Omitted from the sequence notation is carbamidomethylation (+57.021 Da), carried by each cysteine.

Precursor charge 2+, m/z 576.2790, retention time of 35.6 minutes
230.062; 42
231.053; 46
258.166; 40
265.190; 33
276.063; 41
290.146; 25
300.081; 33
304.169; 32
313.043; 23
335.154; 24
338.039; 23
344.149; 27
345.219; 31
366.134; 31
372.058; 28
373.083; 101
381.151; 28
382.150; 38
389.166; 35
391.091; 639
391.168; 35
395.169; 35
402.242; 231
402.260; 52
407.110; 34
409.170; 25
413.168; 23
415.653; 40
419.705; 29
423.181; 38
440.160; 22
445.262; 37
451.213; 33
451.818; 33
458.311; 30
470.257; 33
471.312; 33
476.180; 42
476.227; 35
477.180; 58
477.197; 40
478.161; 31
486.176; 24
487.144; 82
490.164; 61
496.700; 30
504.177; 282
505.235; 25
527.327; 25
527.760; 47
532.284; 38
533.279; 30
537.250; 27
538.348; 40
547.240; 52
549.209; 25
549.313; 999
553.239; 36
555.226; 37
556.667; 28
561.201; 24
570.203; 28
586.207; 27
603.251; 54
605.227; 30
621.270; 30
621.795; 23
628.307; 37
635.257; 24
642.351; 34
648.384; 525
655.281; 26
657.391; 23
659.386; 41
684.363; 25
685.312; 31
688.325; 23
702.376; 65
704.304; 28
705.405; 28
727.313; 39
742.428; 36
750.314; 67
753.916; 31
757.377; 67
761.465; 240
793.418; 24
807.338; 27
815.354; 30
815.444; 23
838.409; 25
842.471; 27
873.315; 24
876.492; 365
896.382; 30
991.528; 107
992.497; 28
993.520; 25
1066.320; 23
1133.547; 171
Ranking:
#1 CDDLVFGVAR, 99%
Chemical formula: C49H78N14O16S; Theoretical neutral mass: 1150.5441 Da; Precursor error: -0.6 ppm; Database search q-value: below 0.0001; From protein: Sensory/regulatory protein RpfC (CCNA_02752, A0A0H3CD08); Species: Caulobacter vibrioides; Neutral mass: 1150.543 Da
Marked peaks:
y3	345.219
y4	402.242
y5	549.313
y6	648.384
y7	761.465
y8	876.492
y9	991.528
b2	276.063
b3	391.091
b4	504.177
b5	603.251
b6	750.314
b7	807.338
y5-NH3	532.284
b3-H2O	373.083
a4	476.180

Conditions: Material from Caulobacter vibrioides NA1000 was analysed. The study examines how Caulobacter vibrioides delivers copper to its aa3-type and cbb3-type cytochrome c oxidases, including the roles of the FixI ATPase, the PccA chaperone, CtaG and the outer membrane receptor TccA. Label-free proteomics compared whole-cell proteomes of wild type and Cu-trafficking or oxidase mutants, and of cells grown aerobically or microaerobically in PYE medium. Experimental condition: strain: NA1000; material: whole cells. Enzymatic digestion was performed using trypsin. MS instrument: timsTOF Pro.